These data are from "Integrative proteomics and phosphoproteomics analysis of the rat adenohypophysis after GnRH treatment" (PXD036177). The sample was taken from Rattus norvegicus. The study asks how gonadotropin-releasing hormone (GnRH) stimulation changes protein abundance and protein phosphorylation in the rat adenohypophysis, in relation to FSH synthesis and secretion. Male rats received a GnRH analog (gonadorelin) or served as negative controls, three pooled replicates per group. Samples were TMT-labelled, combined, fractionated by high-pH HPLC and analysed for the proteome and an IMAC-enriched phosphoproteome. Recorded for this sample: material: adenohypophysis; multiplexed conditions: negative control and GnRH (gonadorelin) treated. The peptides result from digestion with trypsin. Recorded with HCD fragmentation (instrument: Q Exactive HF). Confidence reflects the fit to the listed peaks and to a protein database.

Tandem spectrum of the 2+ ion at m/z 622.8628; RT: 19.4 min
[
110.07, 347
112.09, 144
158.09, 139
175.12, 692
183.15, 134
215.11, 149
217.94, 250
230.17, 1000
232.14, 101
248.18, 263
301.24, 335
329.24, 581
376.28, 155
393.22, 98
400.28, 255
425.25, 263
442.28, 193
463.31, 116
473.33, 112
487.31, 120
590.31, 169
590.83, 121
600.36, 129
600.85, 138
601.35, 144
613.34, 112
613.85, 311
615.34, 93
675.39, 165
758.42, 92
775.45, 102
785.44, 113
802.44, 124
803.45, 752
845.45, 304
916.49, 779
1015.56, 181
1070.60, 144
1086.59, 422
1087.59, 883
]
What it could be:
1) (tmt)-VASSTQPLGR (confidence 0.99)
Modified residues: a TMT 6/10/11-plex tag on the N-terminus; Calculated mass: 1243.7087 Da; Precursor mass error: +1.9 ppm; From protein: Ring finger protein 214 (Rnf214, D4A3V4); Location: 610-619; Organism: Rattus norvegicus
Fragment matches:
- whole tag, 230.17
- y9, 916.49
- b6, 803.45
- y1, 175.12
- b1, 329.24
- a1, 301.24
- precursor-H2O^2, 613.85
- y8, 845.45
- y4-NH3, 425.25
- b2, 400.28
- y4, 442.28
- b5, 675.39
- y2-NH3, 215.11
- b9, 1070.60
- immonium R-NH3, 112.09
- y1-NH3, 158.09
- b3, 487.31
- b6-H2O, 785.44
- a6, 775.45
- y2, 232.14
- y7, 758.42